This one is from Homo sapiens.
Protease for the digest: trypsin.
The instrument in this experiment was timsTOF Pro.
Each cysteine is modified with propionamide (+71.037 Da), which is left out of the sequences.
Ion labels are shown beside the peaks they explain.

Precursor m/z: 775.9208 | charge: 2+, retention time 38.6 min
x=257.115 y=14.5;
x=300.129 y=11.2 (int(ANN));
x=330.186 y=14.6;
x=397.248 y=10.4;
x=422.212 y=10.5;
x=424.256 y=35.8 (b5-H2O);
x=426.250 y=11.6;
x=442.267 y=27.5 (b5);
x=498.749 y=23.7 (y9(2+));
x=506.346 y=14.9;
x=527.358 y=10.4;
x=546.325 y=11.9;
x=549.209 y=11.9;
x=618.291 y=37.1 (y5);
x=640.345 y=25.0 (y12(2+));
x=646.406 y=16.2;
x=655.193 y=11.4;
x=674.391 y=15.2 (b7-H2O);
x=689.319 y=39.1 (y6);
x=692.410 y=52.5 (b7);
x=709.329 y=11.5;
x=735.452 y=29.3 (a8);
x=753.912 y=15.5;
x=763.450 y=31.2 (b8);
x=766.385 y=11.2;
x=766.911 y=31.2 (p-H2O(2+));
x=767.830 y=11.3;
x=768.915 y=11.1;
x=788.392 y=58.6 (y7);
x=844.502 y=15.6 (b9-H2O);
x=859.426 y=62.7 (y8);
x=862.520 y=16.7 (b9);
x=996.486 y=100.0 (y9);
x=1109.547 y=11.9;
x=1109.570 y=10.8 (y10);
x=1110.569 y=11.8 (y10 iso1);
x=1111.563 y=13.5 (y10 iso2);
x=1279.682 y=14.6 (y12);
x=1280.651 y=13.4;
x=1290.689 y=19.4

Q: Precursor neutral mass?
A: 1549.827 Da, i.e. (m/z − 1.00728) × 2.

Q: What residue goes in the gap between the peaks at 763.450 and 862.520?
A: The step is 99.070; valine (V) has residue mass 99.068 and matches it.

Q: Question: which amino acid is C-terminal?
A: Lysine, symbol K.

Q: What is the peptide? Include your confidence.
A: GTIGLIHAVANNQDK
Probability correct: 0.99

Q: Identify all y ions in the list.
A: y5, y6, y7, y8, y9, y10 and y12.